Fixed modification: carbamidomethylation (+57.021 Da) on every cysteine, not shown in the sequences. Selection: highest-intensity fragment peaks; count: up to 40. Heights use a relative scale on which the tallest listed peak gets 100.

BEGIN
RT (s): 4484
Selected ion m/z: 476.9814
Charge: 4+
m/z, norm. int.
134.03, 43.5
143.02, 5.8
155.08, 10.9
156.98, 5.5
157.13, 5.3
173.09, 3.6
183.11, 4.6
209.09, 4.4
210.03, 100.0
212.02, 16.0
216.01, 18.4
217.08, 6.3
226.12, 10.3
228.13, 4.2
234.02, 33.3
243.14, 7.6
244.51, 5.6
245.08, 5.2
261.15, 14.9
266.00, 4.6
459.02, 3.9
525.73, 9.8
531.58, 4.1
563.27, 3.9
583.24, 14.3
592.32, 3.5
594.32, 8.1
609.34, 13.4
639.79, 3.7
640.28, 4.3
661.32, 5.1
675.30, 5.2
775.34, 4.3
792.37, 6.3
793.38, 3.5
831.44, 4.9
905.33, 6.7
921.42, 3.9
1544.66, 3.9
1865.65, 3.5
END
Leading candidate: EALNKALDEEMERDNK
Probability correct: 0.99
Mods: none
Chemical formula: C77H129N23O31S
Calculated monoisotopic mass: 1903.8946 Da
Explained intensity: 22%
Bond coverage: 8 of 15
Observed mass: 1903.896 Da
Stretches of unproven order: E1-K5, E12-D14, N15-K16
Fragment annotation: 173.09 = a2, 243.14 = y2-H2O, 261.15 = y2, 525.73 = y8++, 583.24 = y9++, 609.34 = b6-H2O, 639.79 = y10++, 661.32 = y5, 675.30 = y11++, 775.34 = y6-NH3, 792.37 = y6, 921.42 = y7

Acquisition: The study covers Leishmania tarentolae and Trypanosoma cruzi cruzi. Protease used: trypsin. Tandem mass spectra were obtained on Q Exactive.